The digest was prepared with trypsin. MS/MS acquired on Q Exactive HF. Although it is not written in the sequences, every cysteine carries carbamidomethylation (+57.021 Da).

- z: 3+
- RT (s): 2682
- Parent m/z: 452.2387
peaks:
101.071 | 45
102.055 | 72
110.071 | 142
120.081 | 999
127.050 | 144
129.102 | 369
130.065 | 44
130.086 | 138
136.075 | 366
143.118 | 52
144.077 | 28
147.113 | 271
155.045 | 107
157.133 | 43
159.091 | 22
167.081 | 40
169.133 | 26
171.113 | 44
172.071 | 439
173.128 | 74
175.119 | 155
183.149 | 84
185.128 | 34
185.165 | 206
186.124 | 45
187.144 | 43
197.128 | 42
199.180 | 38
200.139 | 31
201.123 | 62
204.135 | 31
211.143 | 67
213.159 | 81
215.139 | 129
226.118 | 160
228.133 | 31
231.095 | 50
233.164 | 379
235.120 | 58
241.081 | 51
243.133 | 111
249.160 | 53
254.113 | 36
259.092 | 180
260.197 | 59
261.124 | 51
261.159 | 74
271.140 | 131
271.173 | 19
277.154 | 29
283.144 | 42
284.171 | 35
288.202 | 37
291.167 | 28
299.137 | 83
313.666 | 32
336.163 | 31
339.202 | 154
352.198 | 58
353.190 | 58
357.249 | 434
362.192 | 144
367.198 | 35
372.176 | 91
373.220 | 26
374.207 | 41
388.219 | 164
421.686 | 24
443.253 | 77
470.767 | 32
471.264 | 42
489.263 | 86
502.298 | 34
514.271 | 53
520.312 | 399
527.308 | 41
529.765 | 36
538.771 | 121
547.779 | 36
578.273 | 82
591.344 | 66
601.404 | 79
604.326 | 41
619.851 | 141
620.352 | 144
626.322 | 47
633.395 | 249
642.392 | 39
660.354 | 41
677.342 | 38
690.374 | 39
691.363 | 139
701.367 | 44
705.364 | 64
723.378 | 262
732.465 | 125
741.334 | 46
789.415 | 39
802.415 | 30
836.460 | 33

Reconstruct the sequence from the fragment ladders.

Taking the precursor at m/z 452.2387 with its charge of 3+, we get a neutral mass of 1353.694 Da.

y ions in order from the C-terminus, measured from water plus a proton (19.018):
y1 147.113: +128.095 = K
y2 204.135: +57.022 = G
y3 291.167: +87.032 = S
y4 388.219: +97.052 = P
y5 489.263: +101.044 = T
y6 626.322: +137.059 = H
y7 723.378: +97.056 = P
y8 836.460: +113.082 = L/I
The gap from the last y ion to the whole peptide (MH+) is 518.24, which corresponds to residues not identified by this step

So far the sequence reads <518.24>LPHTPSGK, with masses in place of the unread parts. Read L as L or I.

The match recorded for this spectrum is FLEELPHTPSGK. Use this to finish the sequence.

FLEE accounts for the 518.24 gap (calc. 518.238).
Whole peptide: calculated 1353.693 Da, measured 1353.694.

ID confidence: confident, 99%
Ion assignments:
102.055,imm(E)
110.071,imm(H)
120.081,imm(F)
129.102,y1-18
130.086,y1-17
147.113,y1
186.124,y2-18
204.135,y2
233.164,a2
261.159,b2
291.167,y3
313.666,y6^2+
336.163,internal PHT
353.190,y7-18^2+
362.192,y7^2+
372.176,internal LEE
388.219,y4
489.263,y5
538.771,y10-18^2+
547.779,y10^2+
626.322,y6
705.364,y7-18
723.378,y7
836.460,y8